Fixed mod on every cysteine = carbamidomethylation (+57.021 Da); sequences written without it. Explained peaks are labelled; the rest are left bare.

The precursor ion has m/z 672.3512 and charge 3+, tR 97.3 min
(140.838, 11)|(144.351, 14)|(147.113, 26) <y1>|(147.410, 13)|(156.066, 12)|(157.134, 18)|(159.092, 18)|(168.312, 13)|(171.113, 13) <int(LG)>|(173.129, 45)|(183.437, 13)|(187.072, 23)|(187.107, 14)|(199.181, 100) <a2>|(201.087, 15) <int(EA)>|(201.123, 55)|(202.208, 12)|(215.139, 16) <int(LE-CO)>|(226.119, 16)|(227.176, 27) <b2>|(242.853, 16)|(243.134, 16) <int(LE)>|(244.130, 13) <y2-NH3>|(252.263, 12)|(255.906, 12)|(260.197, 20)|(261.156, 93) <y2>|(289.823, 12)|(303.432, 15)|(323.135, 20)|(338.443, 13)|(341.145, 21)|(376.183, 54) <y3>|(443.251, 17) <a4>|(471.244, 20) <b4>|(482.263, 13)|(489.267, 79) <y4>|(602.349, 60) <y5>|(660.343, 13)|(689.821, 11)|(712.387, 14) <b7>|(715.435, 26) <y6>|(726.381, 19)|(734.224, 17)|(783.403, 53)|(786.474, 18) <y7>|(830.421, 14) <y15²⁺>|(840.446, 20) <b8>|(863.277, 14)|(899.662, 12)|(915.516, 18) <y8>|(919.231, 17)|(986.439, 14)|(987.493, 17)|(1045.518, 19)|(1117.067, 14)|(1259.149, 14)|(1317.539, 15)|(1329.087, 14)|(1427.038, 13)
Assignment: ILEDLGAQMEEALILDNK
ID confidence: near certain, 99%
Could also be: n/a
Chemical formula: C87H147N21O31S; Theoretical neutral mass: 2014.0293 Da; Precursor error: +1.2 ppm; Bonds covered: 13 of 17; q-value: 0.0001

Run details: The protease here was trypsin. Spectra from Q Exactive.